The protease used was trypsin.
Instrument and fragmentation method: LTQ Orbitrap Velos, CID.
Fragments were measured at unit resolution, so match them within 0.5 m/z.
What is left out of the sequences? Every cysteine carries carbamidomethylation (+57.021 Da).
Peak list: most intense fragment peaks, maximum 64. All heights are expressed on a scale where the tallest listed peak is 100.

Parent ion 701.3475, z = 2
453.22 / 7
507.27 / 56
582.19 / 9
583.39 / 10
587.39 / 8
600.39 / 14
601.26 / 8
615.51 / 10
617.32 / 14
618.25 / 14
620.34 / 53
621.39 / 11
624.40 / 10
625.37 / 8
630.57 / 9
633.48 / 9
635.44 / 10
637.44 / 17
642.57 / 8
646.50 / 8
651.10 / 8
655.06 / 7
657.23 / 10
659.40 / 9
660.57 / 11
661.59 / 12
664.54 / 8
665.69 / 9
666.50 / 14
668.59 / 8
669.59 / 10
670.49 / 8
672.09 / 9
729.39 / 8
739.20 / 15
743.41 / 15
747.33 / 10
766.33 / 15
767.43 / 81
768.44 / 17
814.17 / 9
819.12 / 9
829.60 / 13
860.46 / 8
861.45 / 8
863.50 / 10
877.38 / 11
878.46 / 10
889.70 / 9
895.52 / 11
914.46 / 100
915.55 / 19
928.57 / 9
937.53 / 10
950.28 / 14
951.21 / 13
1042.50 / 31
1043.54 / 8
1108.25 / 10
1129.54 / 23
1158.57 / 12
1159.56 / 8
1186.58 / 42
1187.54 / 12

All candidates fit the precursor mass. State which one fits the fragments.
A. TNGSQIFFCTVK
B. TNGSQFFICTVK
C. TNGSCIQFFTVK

Result: B, TNGSQFFICTVK. Count the b and y ions that match: 8 for A, 10 for B and 5 for C.

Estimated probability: 99%
Peak labels:
ion	m/z
y4+	507.27
y5+	620.34
y6+	767.43
y7+	914.46
y8+	1042.50
y9+	1129.54
y10+	1186.58
y11++	651.10
b8+	895.52
b6-H2O+	617.32
b6-NH3+	618.25
b8-H2O+	877.38
y5+ 13C	621.39
y6+ 13C	768.44
y7+ 13C	915.55
y8+ 13C	1043.54
y10+ 13C	1187.54